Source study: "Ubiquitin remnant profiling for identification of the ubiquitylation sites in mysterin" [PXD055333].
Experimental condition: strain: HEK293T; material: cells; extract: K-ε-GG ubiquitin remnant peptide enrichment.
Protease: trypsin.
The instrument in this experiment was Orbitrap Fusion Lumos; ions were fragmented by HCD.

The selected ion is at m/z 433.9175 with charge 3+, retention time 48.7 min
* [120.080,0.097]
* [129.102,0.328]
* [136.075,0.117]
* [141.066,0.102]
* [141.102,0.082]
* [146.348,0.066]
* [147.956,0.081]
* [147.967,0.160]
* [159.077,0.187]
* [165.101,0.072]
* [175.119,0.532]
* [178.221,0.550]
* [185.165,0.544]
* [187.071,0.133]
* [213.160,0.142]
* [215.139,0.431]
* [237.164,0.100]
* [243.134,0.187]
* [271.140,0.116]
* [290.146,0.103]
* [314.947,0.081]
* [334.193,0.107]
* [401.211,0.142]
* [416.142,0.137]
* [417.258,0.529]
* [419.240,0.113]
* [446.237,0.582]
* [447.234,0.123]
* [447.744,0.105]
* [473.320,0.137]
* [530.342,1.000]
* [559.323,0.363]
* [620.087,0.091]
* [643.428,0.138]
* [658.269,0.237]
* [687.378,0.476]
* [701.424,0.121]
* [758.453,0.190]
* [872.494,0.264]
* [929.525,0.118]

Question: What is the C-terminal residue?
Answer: Arginine, R.

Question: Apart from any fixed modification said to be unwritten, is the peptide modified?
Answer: Yes. To report: a diglycine remnant of ubiquitin on K5.

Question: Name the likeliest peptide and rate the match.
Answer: LVSAK[+114.0429]QLGVDR
ID confidence: 0.99

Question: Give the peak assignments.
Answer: 175.119 y1, 185.165 a2, 213.160 b2, 290.146 y2, 419.240 b7-NH3(2+), 446.237 y4, 559.323 y5, 687.378 y6, 929.525 y7